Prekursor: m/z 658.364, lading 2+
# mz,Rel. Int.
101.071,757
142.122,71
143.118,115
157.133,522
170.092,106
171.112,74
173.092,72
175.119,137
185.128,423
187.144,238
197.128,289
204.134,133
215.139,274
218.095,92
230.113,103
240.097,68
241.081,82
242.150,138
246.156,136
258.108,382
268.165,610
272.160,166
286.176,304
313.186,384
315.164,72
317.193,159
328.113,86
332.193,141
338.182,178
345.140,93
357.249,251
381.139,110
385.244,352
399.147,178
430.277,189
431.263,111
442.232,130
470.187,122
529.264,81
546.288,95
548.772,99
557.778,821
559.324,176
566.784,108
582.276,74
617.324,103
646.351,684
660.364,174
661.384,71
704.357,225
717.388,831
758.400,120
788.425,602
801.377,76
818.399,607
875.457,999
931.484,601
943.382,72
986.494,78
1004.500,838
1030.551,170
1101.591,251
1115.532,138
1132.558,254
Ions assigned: 204.134: y2 +GK | 332.193: y3 +Q | 431.263: y4 +V | 546.288: y5 +D | 617.324: y6 +A | 704.357: y7 +S | 818.399: y8 +N | 931.484: y9 +I | 1030.551: y10 +V | 1101.591: y11 +A | 215.139: b2 +IT | 286.176: b3 +A | 385.244: b4 +V | 315.164: y3-NH3 | 529.264: y5-NH3 | 801.377: y8-NH3 | 197.128: b2-H2O | 268.165: b3-H2O | 187.144: a2 | 357.249: a4 | 272.160: TAV internal | 101.071: immonium Q
Rank 1: ITAVINSADVQGK
How sure: 99%
Lower-ranked matches: none
Mods: none
Theoretical neutral mass: 1314.7143 Da
Share of listed intensity explained: 36%
Bonds covered: 10 of 12
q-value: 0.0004
Source protein: Allophycocyanin beta chain (apcB, Q01952)
Measured neutral mass: 1314.713 Da
Termini: one end was not made by the enzyme

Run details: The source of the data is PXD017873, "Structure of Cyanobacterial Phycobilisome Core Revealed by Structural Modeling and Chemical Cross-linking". The material is from Synechocystis sp. PCC 6803 substr. GT-S. Sample conditions: treatment: BS3 chemical cross-linking. Protein cleavage by trypsin. Instrument: Q Exactive HF.